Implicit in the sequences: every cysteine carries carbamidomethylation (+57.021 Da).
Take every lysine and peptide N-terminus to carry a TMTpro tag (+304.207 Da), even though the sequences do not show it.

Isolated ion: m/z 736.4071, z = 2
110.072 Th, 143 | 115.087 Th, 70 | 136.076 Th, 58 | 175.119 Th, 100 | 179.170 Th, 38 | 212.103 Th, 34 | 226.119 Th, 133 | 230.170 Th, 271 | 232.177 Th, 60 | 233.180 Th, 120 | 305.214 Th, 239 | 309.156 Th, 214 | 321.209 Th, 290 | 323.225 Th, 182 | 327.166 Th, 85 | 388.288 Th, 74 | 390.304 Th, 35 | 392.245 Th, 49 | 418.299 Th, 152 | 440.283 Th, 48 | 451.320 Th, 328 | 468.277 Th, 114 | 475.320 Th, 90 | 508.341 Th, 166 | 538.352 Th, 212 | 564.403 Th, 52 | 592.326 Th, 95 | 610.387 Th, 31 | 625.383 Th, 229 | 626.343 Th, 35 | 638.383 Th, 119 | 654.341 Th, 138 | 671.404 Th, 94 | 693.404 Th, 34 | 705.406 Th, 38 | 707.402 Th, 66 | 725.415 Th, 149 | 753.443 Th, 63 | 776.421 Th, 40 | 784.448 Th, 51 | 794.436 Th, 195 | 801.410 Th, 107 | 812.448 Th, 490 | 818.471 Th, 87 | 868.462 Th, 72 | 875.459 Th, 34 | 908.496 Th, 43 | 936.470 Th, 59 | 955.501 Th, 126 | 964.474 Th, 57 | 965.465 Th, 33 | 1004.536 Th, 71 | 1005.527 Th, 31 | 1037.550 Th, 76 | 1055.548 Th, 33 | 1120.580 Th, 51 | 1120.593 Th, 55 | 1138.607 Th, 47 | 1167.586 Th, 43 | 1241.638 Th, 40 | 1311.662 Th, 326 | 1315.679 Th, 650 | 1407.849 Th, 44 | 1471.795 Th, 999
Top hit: YGEFYGK
Reliability: high, 99%
Modifications: only the fixed ones
Monoisotopic mass: 1470.8004 Da
Intensity explained: 32%
Cleavages seen: 5 of 6
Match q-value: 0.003
From protein: Ryanodine receptor 2 (RYR2, A0A9F5IKN2)
Protein's organism: Python bivittatus
Stretches of unproven order: G2-E3
Identified fragments: 136.076 [imm Y], 305.214 [cleaved tag], 440.283 [a1], 451.320 [y1], 468.277 [b1], 508.341 [y2], 626.343 [a3], 654.341 [b3], 671.404 [y3], 801.410 [b4], 818.471 [y4], 936.470 [a5], 964.474 [b5], 965.465 [b5 M+1], 1004.536 [y6], 1005.527 [y6 M+1], 1471.795 [precursor]

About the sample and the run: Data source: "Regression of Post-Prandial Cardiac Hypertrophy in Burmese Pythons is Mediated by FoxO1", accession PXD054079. The sample comes from Python bivittatus. Conditions of this sample: material: heart ventricle tissue; mixed: pooled feeding timepoints (TMT multiplex). The enzyme used for digestion was trypsin. The instrument was Q Exactive HF-X. Where isotope peaks gave a fragment's charge, it was converted to its singly charged m/z.